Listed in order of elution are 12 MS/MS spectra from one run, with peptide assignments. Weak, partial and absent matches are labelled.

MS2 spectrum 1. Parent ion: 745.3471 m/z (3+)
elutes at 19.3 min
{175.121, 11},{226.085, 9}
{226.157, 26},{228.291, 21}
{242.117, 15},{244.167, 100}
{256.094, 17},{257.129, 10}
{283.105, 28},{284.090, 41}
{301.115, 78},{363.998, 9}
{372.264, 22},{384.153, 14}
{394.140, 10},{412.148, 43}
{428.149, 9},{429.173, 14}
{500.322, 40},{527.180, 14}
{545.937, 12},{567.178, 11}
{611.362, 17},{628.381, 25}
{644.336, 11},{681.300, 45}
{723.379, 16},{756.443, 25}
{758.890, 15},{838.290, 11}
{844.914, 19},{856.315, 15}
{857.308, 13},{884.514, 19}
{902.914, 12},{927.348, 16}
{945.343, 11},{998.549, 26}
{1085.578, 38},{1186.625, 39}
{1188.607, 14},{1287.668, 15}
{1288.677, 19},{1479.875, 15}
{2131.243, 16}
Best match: QN[Deamidated]GQDGDASATTSNQQQGAKPK at M+2 [90%]
Source protein: Y-box protein (BYB, Q6F6B1) | Order taken from the database: Q1-G3, G6-D7, S9-A10, G18-A19, P21-K22
Assignments: {"y2": 244.167, "y3": 372.264, "y5": 500.322, "y6": 628.381, "y7": 756.443, "y8": 884.514, "y9": 998.549, "y10": 1085.578, "y11": 1186.625, "y12": 1287.668, "y12 2+": 644.336, "y14 2+": 723.379, "y15 2+": 758.890, "y17 2+": 844.914, "b3": 301.115, "b4": 429.173, "b10": 945.343, "y2-H2O": 226.157, "y6-NH3": 611.362, "b2-H2O": 226.085, "b3-H2O": 283.105, "b3-NH3": 284.090, "b4-NH3": 412.148, "b5-NH3": 527.180, "b9-H2O": 856.315, "b9-NH3": 857.308, "b10-H2O": 927.348, "y12 isotope": 1288.677}

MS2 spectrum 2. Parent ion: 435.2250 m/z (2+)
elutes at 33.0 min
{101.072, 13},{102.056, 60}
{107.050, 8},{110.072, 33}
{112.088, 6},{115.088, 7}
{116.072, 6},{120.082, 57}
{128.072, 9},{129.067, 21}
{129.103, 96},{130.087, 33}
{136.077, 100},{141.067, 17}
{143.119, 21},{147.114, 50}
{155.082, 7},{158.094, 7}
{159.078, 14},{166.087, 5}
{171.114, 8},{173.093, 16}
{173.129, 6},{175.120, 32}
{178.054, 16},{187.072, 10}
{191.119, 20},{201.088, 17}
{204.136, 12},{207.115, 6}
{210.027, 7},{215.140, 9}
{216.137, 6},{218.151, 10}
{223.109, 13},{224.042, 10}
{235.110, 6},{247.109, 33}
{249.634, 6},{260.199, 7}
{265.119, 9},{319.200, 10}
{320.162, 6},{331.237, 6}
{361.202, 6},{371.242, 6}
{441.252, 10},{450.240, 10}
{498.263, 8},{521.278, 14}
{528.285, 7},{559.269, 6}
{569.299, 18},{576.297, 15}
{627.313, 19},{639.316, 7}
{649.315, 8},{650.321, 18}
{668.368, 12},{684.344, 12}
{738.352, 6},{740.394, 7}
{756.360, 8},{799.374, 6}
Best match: AEVAHWR at M+1 [85%]
Source protein: RNA helicase (101735665, A0A8R2AQP5) | Order taken from the database: A1-E2
Assignments: {"y1": 175.120, "y2": 361.202, "y3": 498.263, "y4": 569.299, "y5": 668.368, "b2": 201.088, "y1-NH3": 158.094, "a2": 173.093, "immonium E": 102.056, "immonium H": 110.072, "immonium R-NH3": 112.088}

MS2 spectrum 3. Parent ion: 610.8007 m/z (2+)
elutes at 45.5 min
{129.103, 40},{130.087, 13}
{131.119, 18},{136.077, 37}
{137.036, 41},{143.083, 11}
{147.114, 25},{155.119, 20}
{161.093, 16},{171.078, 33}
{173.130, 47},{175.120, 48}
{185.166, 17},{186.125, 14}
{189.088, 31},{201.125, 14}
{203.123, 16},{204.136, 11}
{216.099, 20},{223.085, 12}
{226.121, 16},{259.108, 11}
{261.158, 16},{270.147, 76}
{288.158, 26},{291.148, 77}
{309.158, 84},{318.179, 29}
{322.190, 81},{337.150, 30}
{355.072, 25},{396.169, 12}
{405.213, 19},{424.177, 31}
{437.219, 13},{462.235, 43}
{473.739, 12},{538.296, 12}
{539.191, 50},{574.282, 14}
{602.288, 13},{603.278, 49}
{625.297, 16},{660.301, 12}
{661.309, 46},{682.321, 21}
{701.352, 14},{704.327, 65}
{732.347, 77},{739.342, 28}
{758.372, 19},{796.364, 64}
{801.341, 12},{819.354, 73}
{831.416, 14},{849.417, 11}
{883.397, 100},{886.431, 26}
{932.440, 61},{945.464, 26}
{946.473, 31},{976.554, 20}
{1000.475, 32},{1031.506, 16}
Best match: STVLDTPSEDR at M+1 [99%]
Source protein: BOS complex subunit NCLN (A0A8R1WPS8) | Order taken from the database: S1-T2, P7-D10
Assignments: {"y1": 175.120, "y5": 603.278, "y6": 704.327, "y7": 819.354, "y8": 932.440, "y9": 1031.506, "b2": 189.088, "b3": 288.158, "y7-H2O": 801.341, "b2-H2O": 171.078, "b3-H2O": 270.147, "a2": 161.093}

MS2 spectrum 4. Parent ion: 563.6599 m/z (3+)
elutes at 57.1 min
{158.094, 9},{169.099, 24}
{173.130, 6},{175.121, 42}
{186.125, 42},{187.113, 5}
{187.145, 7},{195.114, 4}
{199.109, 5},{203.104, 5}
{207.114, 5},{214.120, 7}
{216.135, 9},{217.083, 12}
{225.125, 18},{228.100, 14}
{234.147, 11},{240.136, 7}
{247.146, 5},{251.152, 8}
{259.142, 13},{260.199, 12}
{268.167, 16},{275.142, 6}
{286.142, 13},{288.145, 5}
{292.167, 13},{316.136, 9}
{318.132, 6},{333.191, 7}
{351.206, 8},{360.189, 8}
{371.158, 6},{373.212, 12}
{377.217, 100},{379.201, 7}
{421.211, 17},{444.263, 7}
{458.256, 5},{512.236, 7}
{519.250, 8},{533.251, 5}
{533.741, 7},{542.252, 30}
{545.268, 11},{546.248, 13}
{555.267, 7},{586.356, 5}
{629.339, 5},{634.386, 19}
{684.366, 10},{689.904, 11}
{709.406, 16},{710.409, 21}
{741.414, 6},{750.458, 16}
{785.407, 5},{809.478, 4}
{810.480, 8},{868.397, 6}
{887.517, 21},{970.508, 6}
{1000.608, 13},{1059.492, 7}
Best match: YKEPAVIHFQSKLK at M+1 [90%]
Order taken from the database: Y1-K2, P4-V6, F9-K12, L13-K14
Assignments: {"y2": 260.199, "y6": 750.458, "y7": 887.517, "y7 2+": 444.263, "y8": 1000.608, "y11 2+": 634.386, "b2": 292.167, "b3": 421.211, "y5-NH3": 586.356, "y12-H2O 2+": 689.904, "b2-NH3": 275.142}

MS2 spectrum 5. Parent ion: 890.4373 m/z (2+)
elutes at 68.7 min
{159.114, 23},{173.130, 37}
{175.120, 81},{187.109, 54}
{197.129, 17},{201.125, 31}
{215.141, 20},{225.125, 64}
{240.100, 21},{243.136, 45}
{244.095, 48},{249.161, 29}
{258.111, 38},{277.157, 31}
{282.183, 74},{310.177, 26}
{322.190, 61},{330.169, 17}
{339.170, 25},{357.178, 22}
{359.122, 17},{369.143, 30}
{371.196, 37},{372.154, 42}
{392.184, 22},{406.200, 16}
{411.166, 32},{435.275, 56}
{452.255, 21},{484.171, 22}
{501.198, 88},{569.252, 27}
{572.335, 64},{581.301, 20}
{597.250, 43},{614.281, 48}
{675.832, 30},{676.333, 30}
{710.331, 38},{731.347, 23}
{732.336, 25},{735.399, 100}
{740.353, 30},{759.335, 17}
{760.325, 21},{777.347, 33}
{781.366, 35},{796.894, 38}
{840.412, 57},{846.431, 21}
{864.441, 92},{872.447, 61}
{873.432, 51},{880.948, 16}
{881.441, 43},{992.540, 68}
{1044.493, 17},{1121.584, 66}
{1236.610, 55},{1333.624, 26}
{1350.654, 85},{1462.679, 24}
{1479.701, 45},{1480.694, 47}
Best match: VSLENDEKEYHLFR at M+1 [90%]
Source protein: 10 kDa heat shock protein, mitochondrial (A0A8R2ARM1) | Order taken from the database: none
Assignments: {"y1": 175.120, "y2": 322.190, "y3": 435.275, "y4": 572.335, "y5": 735.399, "y6": 864.441, "y7": 992.540, "y8": 1121.584, "y9": 1236.610, "y10": 1350.654, "y10 2+": 675.832, "y11": 1479.701, "y11 2+": 740.353, "y12 2+": 796.894, "y13 2+": 840.412, "b2": 187.109, "b9": 1044.493, "y6-H2O": 846.431, "y10-NH3": 1333.624, "y11-NH3": 1462.679, "y11-H2O 2+": 731.347, "b3-H2O": 282.183, "a2": 159.114, "p-H2O 2+": 880.948, "p-NH3 2+": 881.441, "SL-CO internal": 173.130, "SL internal": 201.125, "LE-CO internal": 215.141, "LE-H2O internal": 225.125, "LE internal": 243.136, "EN internal": 244.095, "SLE internal": 330.169, "LEN-H2O internal": 339.170, "LEN internal": 357.178, "END internal": 359.122, "y10 2+ isotope": 676.333, "y11 isotope": 1480.694}

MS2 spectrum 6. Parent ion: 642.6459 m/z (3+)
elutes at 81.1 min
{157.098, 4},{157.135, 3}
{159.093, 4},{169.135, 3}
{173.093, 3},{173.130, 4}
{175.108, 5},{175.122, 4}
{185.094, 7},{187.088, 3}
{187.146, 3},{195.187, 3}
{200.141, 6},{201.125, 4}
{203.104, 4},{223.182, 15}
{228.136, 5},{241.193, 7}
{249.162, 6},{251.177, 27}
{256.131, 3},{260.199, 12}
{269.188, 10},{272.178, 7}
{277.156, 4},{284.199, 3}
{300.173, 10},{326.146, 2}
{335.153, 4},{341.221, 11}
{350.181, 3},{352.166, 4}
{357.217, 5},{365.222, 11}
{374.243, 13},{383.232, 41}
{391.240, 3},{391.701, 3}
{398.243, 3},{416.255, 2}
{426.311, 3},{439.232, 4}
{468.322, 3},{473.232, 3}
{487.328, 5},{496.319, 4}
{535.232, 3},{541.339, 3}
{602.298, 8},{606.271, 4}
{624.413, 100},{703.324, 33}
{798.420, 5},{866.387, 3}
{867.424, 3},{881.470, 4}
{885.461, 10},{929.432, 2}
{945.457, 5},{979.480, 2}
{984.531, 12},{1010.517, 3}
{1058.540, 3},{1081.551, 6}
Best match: TSHLYPVM[Oxidation]LYPAAEC[Carbamidomethyl]R at M+2 [99%]
Order taken from the database: T1-H3, A13-E14
Assignments: {"y1": 175.122, "y2": 335.153, "y4": 535.232, "y5": 606.271, "y6": 703.324, "y6 2+": 352.166, "y7": 866.387, "y8": 979.480, "b3": 326.146, "b4": 439.232, "b5": 602.298, "b6 2+": 350.181, "b7": 798.420, "b8": 945.457, "b8 2+": 473.232, "b9": 1058.540}

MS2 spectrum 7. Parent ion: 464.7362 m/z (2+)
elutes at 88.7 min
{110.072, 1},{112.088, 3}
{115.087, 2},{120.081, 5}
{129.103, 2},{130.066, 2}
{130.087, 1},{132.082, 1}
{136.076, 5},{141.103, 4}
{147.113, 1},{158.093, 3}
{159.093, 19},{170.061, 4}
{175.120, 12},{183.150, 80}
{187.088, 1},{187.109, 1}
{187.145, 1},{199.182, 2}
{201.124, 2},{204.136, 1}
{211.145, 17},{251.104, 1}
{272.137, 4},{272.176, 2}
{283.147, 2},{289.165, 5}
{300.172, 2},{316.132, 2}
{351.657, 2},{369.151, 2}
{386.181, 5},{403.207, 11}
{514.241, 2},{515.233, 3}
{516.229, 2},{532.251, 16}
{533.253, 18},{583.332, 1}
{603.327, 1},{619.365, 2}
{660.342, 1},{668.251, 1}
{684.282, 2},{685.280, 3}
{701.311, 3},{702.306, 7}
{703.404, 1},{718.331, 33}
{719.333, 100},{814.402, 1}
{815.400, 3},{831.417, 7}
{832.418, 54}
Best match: PLWENNR [99%]
Order taken from the database: none
Assignments: {"y1": 175.120, "y2": 289.165, "y3": 403.207, "y4": 532.251, "y5": 718.331, "y6": 831.417, "b2": 211.145, "y1-NH3": 158.093, "y2-NH3": 272.137, "y3-NH3": 386.181, "y4-H2O": 514.241, "y5-NH3": 701.311, "a2": 183.150, "LW-CO internal": 272.176, "LW internal": 300.172, "WE internal": 316.132, "immonium R-NH3": 112.088, "immonium W": 159.093}

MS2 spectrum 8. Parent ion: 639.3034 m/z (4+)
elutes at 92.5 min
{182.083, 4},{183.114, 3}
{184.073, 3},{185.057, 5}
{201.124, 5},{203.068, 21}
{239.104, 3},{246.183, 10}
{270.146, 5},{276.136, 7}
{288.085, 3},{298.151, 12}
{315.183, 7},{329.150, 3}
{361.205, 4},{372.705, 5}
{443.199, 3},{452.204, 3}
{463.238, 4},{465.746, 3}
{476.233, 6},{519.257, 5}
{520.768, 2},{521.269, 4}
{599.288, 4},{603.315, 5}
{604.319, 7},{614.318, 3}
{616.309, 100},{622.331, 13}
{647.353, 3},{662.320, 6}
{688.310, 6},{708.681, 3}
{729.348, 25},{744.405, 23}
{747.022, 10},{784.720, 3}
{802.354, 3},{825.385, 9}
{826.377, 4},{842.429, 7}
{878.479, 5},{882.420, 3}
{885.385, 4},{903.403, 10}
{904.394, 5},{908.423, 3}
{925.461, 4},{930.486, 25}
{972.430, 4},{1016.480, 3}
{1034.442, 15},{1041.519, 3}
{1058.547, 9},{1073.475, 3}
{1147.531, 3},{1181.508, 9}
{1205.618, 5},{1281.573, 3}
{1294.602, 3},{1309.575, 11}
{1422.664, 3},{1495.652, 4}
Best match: DSLNGFRPDS[Formyl]TMFQWKPSQER [20%]; alternatively DSLNGFRPDST[Formyl]MFQWKPSQER [10%]
Assignments (best match): {"y4": 519.257, "y5": 616.309, "y6": 744.405, "y6 2+": 372.705, "y7": 930.486, "y7 2+": 465.746, "y8": 1058.547, "y9": 1205.618, "y9 2+": 603.315, "y18 3+": 747.022, "y19 3+": 784.720, "b2": 203.068, "y5-NH3": 599.288, "y8-NH3": 1041.519, "y8-H2O 2+": 520.768, "y13-H2O 2+": 825.385, "b2-H2O": 185.057, "SL-H2O internal": 183.114, "SL internal": 201.124, "FQ internal": 276.136, "WK internal": 315.183}

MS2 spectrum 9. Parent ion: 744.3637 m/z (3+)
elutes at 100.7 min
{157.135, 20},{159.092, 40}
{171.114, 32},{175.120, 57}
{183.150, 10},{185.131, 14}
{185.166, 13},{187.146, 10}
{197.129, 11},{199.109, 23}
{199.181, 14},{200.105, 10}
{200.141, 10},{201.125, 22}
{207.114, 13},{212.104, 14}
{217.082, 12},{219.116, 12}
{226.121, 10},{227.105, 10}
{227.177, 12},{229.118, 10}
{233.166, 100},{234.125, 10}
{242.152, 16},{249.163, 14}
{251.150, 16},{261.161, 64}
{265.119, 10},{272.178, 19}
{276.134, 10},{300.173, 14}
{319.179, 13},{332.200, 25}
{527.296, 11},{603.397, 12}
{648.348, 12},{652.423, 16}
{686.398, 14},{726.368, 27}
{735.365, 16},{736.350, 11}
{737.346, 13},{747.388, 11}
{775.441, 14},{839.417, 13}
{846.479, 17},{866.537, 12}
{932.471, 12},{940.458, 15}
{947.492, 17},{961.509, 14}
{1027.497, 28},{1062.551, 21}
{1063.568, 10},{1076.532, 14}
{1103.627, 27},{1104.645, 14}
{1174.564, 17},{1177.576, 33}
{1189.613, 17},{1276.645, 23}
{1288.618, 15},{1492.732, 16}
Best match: LFAAGFMSEVDTDAGDTLNKK at M+1 [90%]
Order taken from the database: L1-F2, A4-M7, S8-E9, G15-D16, T17-K21
Assignments: {"y5": 603.397, "y7": 775.441, "y8": 846.479, "y9": 961.509, "y10": 1062.551, "y11": 1177.576, "y12": 1276.645, "y14": 1492.732, "b2": 261.161, "b3": 332.200, "a2": 233.166, "AAG internal": 200.105}

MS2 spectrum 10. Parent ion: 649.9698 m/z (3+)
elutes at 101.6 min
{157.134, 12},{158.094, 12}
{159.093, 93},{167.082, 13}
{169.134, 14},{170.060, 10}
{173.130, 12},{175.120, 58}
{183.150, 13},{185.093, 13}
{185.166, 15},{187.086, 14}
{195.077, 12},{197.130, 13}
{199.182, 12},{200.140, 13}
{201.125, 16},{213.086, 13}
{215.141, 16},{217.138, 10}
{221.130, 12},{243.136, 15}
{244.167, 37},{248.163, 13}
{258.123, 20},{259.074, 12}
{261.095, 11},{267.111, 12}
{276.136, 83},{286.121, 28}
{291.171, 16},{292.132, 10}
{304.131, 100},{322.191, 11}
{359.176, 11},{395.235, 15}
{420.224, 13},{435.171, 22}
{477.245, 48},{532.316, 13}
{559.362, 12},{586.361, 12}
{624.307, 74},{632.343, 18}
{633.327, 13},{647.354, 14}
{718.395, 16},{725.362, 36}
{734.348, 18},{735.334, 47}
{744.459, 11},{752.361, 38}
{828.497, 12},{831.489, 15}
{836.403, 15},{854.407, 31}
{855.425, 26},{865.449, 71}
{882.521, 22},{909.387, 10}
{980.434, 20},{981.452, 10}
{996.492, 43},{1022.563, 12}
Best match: MEENEIYAIETFGSTGR at M+1 [90%]
Source protein: Methionine aminopeptidase 2 (A0A8R2AKR1) | Order taken from the database: M1-E2, E3-I9, T11-F12, S14-G16
Assignments: {"y1": 175.120, "y4": 420.224, "y5": 477.245, "y7": 725.362, "y8": 854.407, "b2": 261.095, "y1-NH3": 158.094, "y8-H2O": 836.403, "FGS internal": 292.132}

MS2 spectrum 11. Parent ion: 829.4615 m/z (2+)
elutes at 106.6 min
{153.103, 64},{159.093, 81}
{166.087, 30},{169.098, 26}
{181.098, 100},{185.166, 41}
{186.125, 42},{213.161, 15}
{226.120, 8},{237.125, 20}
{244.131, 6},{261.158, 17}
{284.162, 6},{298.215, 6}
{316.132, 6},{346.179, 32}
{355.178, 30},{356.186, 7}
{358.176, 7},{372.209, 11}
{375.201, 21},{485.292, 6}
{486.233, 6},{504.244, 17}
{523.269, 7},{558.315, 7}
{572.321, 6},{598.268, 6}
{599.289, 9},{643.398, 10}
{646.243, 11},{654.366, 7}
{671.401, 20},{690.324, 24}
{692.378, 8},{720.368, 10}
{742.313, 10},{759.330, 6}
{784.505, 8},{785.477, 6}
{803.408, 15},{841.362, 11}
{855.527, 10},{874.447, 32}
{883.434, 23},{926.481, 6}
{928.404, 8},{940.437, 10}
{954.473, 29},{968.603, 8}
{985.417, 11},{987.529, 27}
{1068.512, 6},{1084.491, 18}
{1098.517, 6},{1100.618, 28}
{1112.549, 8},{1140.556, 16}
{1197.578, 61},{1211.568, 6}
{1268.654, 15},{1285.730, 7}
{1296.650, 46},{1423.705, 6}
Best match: VSWK[Carbamidomethyl]LIALWENNK [90%]
Order taken from the database: V1-W3, N12-K13
Assignments: {"y2": 261.158, "y3": 375.201, "y4": 504.244, "y5": 690.324, "y6": 803.408, "y7": 874.447, "y8": 987.529, "y9": 1100.618, "y10": 1285.730, "b8": 968.603, "y2-NH3": 244.131, "y3-NH3": 358.176, "y4-H2O": 486.233, "b2-H2O": 169.098, "b3-H2O": 355.178, "b5-NH3": 654.366, "LIA internal": 298.215, "WK[Carbamidomethyl]L internal": 485.292, "SWK[Carbamidomethyl]L internal": 572.321, "immonium W": 159.093}

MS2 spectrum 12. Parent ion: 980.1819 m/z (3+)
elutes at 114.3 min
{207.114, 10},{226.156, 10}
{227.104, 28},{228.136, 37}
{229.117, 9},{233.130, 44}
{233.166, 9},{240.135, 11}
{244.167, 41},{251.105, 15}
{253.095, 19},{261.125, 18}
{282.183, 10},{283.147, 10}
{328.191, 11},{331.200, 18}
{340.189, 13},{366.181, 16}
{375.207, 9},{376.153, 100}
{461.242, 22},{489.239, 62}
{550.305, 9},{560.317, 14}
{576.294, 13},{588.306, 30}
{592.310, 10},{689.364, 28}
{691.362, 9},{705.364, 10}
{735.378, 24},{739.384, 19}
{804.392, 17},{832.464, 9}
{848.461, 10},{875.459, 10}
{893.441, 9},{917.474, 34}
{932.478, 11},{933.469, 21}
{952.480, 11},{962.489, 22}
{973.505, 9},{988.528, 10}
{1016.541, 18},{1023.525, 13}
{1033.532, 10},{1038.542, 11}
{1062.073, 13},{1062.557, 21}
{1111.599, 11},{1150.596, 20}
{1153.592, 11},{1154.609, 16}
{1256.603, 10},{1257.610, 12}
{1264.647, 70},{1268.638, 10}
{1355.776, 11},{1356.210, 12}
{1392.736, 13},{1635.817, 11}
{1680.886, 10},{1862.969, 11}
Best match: NIPYDLVFINLDQKPEWIFNFSPK at M+1 [95%]
Source protein: Glutathione S-transferase omega 1 (692819, Q2F689) | Order taken from the database: N1-I2, P3-L6, N10-L11, D12-Q13, P15-E16, W17-I18, N20-F21, P23-K24
Assignments: {"y2": 244.167, "y3": 331.200, "y5": 592.310, "y6": 739.384, "y8": 1038.542, "y10": 1264.647, "y11": 1392.736, "y13": 1635.817, "y15": 1862.969, "y16 2+": 988.528, "y17 2+": 1062.073, "y18 2+": 1111.599, "b2": 228.136, "b8": 962.489, "y2-H2O": 226.156, "y4-NH3": 461.242, "DLV internal": 328.191, "FIN internal": 375.207, "PYD internal": 376.153, "IPYD internal": 489.239, "PYDLV internal": 588.306, "PYDLVF internal": 735.378}

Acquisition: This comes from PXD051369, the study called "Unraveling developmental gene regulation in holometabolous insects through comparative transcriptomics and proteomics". Organism(s): Bombyx mori. Experimental condition: material: whole animal; time: egg, freshly laid (white); stage: egg. Peptides were produced with trypsin as the protease. Measured on Orbitrap Exploris 480 (HCD).